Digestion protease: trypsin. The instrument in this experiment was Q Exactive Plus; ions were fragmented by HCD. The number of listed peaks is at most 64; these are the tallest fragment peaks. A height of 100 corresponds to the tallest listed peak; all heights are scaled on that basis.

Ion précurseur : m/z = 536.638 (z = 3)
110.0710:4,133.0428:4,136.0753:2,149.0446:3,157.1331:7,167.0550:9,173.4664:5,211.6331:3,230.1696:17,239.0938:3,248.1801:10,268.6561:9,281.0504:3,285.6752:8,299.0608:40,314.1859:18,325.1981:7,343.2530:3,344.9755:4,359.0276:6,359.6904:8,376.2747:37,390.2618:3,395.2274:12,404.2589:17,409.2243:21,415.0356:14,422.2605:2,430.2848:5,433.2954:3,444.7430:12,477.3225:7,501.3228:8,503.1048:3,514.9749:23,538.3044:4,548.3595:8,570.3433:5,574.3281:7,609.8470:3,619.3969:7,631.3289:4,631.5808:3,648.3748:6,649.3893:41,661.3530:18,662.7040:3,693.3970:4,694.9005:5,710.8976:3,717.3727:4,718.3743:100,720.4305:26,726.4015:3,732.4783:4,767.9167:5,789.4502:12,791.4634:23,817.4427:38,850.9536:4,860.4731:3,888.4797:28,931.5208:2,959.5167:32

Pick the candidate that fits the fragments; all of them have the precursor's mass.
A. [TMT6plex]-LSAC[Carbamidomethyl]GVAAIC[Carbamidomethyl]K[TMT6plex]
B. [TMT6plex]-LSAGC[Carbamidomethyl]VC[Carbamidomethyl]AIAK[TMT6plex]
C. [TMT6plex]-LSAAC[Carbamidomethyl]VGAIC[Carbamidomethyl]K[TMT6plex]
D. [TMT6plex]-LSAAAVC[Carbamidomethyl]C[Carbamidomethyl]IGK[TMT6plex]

A
How many b and y ions match? 14 for A, 7 for B, 10 for C and 5 for D.

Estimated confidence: high
Annotated peaks:
376.2747	y1
268.6561	y2²⁺
649.3893	y3
325.1981	y3²⁺
720.4305	y4
791.4634	y5
343.2530	b1
430.2848	b2
501.3228	b3
661.3530	b4
718.3743	b5
817.4427	b6
888.4797	b7
959.5167	b8
789.4502	a6
931.5208	a8
133.0428	Imm-C(cam)
230.1696	cleaved tag